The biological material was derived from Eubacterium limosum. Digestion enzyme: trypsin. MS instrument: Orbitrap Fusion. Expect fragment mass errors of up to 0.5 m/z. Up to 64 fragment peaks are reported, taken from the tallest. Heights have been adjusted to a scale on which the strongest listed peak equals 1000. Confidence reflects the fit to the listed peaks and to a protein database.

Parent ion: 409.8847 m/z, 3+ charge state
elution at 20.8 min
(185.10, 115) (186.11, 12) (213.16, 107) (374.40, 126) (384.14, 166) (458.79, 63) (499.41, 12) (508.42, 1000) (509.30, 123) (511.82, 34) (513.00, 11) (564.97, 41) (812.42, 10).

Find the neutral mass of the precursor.
With 1.00728 as the proton mass, (m/z − 1.00728) × 3 = 1226.632 Da.

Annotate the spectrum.
458.79 [y8^2]; 508.42 [y9^2]; 564.97 [y10^2]; 213.16 [b2]; 384.14 [b7^2]; 185.10 [a2]

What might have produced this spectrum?
VIVSVMHEEGK
Confidence in the match: very high, 99%

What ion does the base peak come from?
m/z: 508.42 | Ion: y9^2 | Description: the last 9 residues (VSVMHEEGK), charge 2+